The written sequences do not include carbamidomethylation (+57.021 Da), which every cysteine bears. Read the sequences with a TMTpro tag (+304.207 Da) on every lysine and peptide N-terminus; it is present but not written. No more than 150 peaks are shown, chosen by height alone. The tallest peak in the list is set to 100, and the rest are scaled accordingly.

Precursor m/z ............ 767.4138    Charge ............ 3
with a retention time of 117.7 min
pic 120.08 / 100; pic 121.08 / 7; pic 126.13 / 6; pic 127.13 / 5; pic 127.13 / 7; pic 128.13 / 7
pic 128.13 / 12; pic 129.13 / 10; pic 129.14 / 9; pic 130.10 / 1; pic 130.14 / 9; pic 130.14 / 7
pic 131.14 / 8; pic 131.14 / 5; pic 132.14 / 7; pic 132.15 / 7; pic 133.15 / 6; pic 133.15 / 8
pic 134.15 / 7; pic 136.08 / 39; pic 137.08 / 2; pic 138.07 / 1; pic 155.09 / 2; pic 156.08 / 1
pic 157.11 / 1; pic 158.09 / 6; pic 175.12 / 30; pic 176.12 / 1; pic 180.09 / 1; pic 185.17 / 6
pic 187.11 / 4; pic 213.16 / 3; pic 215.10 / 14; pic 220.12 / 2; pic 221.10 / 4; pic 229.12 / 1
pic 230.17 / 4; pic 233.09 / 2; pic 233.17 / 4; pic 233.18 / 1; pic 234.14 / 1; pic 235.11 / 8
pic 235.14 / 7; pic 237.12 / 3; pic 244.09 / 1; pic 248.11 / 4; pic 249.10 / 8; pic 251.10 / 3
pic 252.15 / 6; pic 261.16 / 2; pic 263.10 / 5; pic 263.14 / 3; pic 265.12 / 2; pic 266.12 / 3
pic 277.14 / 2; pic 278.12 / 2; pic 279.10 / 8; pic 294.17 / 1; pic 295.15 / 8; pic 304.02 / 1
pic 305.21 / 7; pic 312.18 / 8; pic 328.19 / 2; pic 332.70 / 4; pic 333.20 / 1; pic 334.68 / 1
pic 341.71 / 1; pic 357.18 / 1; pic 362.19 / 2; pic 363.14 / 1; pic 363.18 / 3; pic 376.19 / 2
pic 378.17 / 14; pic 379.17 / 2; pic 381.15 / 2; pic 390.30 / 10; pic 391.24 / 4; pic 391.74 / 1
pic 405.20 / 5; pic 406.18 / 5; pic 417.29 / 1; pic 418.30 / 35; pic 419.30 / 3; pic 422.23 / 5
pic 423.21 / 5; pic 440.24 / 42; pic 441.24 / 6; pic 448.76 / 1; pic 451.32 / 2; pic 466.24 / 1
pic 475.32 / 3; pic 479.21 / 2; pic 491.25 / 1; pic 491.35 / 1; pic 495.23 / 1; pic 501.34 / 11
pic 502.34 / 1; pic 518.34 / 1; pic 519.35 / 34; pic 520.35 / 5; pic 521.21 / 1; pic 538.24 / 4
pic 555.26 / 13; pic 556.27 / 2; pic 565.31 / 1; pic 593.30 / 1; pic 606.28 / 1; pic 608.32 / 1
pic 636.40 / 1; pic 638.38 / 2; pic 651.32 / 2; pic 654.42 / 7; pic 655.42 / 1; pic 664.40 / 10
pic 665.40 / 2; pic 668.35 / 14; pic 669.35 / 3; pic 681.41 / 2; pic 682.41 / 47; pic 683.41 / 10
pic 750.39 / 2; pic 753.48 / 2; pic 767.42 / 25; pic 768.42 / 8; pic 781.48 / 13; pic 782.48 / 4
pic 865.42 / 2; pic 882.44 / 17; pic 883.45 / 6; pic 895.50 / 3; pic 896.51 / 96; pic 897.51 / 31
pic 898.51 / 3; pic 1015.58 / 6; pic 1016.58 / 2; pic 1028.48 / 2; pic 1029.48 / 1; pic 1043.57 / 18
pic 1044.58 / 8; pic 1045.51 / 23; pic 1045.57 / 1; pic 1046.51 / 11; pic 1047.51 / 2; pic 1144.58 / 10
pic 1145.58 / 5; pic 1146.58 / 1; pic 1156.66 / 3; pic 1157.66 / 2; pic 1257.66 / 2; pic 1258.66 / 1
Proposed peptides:
1. ITYVDFLVYDVLDQHR: 0.99
Formula: C101[13C]7H163N23[15N]2O30; Error: +1.0 ppm; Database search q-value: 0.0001; Observed mass: 2299.220 Da
Peaks accounted for:
175.12	y1
312.18	y2
440.24	y3
555.26	y4
668.35	y5
334.68	y5^2
882.44	y7
1045.51	y8
1144.58	y9
1257.66	y10
418.30	b1
519.35	b2
682.41	b3
781.48	b4
896.51	b5
1043.57	b6
1156.66	b7
157.11	y1-H2O
158.09	y1-NH3
294.17	y2-H2O
295.15	y2-NH3
422.23	y3-H2O
423.21	y3-NH3
538.24	y4-NH3
651.32	y5-NH3
750.39	y6-NH3
865.42	y7-NH3
1028.48	y8-NH3
501.34	b2-H2O
664.40	b3-H2O
390.30	a1
491.35	a2
654.42	a3
753.48	a4
1015.58	a6
767.42	prec^3
185.17	internal-LV-CO
187.11	internal-VD-CO
213.16	internal-LV
215.10	internal-VD
229.12	internal-LD
233.17	internal-FL-CO
235.11	internal-DF-CO
235.14	internal-YV-CO
237.12	internal-TY-CO
244.09	internal-DQ
251.10	internal-YD-CO
261.16	internal-FL
263.10	internal-DF
263.14	internal-YV
265.12	internal-TY
266.12	internal-QH
279.10	internal-YD
328.19	internal-DVL
357.18	internal-LDQ
376.19	internal-DFL
378.17	internal-YVD
381.15	internal-DQH
479.21	internal-TYVD
491.25	internal-LVYD
120.08	immonium F
136.08	immonium Y
305.21	whole tag
126.13	reporter ion
127.13	reporter ion
127.13	reporter ion
128.13	reporter ion
128.13	reporter ion
129.13	reporter ion
129.14	reporter ion
130.14	reporter ion
130.14	reporter ion
131.14	reporter ion
131.14	reporter ion
132.14	reporter ion
132.15	reporter ion
133.15	reporter ion
133.15	reporter ion
134.15	reporter ion
121.08	immonium F 13C
137.08	immonium Y 13C
176.12	y1 13C
379.17	internal-YVD 13C
419.30	b1 13C
441.24	y3 13C
502.34	b2-H2O 13C
520.35	b2 13C
556.27	y4 13C
655.42	a3 13C
665.40	b3-H2O 13C
669.35	y5 13C
683.41	b3 13C
782.48	b4 13C
883.45	y7 13C
897.51	b5 13C
898.51	b5 13C2
1016.58	a6 13C
1029.48	y8-NH3 13C
1044.58	b6 13C
1045.57	b6 13C2
1046.51	y8 13C
1047.51	y8 13C2
1145.58	y9 13C
1146.58	y9 13C2
1157.66	b7 13C
1258.66	y10 13C

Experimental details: Organism: Rattus norvegicus. Male Wistar rats were fed the direct thyroid toxicant propylthiouracil or the indirect toxicant phenytoin at two doses for 2 or 4 weeks, or 4 weeks plus 2 weeks recovery, with vehicle-diet controls, to study thyroid toxicity by multi-omics. Liver and thyroid proteomes were measured in TMTpro 16-plex mixes, each combining treatment groups, controls and a pooled reference. The runs here are the two fractions of one liver TMT mix. Recorded for this sample: strain: Wistar (RjHan:WI), male; material: liver; fraction: 2. The protein sample was treated with trypsin for digestion. These are HCD spectra acquired on Q Exactive HF.